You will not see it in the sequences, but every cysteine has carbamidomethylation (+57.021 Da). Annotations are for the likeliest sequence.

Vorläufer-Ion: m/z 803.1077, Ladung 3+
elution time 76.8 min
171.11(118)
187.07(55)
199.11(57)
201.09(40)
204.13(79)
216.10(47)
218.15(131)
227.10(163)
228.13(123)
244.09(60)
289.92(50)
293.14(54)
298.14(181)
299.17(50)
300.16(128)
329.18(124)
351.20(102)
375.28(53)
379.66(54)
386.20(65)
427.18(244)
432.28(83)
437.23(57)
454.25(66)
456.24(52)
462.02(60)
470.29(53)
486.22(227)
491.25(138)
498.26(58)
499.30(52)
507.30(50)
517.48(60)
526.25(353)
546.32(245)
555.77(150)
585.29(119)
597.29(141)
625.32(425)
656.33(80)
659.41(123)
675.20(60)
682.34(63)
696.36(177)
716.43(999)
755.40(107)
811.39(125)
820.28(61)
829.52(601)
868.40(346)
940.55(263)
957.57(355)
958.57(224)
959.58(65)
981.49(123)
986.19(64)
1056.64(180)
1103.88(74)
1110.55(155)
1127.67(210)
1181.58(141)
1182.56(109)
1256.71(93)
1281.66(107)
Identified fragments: 716.43 = y7, 829.52 = y8, 625.32 = internal-PEAEVV, 957.57 = y9, 526.25 = internal-PEAEV, 940.55 = y9-NH3, 546.32 = y5, 427.18 = internal-PEAE, 1127.67 = y11, 298.14 = internal-PEA, 1056.64 = y10, 696.36 = b7, 227.10 = internal-PE, 597.29 = b6, 218.15 = y2, 300.16 = internal-AEV, 329.18 = internal-INT, 228.13 = internal-VQ, 659.41 = y6, 981.49 = b10, 171.11 = b2, 1256.71 = y12, 432.28 = y4, 386.20 = internal-GINT, 244.09 = internal-GEG, 199.11 = internal-PE-CO, 187.07 = internal-GE, 470.29 = y9-H2O++, 299.17 = internal-AVQ, 216.10 = internal-NT, 201.09 = internal-EA
First choice: AVPEAEVVGEGLEAVQLGINTLAK
ID confidence: firm
Mods: none
Molecular formula: C106H179N27O36
Calculated mass: 2406.3006 Da
Error: +0.3 ppm
Protein: Chromosome 2, complete genome (FG04010.1, I1S660)
Position in protein: 306-329
Residues whose order the peaks leave open: A1-V2, P3-E6, V8-E10, G11-L12, T21-L22, A23-K24

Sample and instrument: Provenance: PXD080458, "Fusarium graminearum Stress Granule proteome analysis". The sample analysed here came from Fusarium graminearum. The study characterises heat shock-induced stress granule-like structures in the wheat pathogen Fusarium graminearum, using purification followed by RNA-seq and proteomics. Proteins in the stress granule-enriched fraction were compared with whole-cell lysate under heat shock to find putative stress granule components, such as the mRNA export factor FgYra1. Cleaved with trypsin. Instrument for these spectra: Q Exactive.